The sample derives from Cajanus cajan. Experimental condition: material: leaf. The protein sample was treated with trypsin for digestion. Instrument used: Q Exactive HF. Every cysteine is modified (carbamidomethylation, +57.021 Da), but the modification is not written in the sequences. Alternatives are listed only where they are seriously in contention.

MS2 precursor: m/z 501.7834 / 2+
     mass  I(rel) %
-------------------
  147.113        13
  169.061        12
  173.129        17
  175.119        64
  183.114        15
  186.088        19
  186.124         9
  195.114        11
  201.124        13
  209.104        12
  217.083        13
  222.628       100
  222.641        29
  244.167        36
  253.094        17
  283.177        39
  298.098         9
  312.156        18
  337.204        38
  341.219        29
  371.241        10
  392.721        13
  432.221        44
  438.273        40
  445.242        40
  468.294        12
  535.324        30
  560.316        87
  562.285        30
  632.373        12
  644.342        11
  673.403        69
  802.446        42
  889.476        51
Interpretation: LSEIKQER
Estimated confidence: secure
Modifications: none | Chemical formula: C42H75N13O15 | Calculated monoisotopic mass: 1001.5506 Da | Bond coverage: 6 of 7 | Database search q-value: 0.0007 | Species: Cajanus cajan | Measured neutral mass: 1001.552 Da
Annotated peaks:
175.119	y1
432.221	y3
560.316	y4
673.403	y5
337.204	y5^2+
802.446	y6
889.476	y7
445.242	y7^2+
201.124	b2
392.721	y6-18^2+
183.114	b2-18
312.156	b3-18
173.129	a2
217.083	internal-SE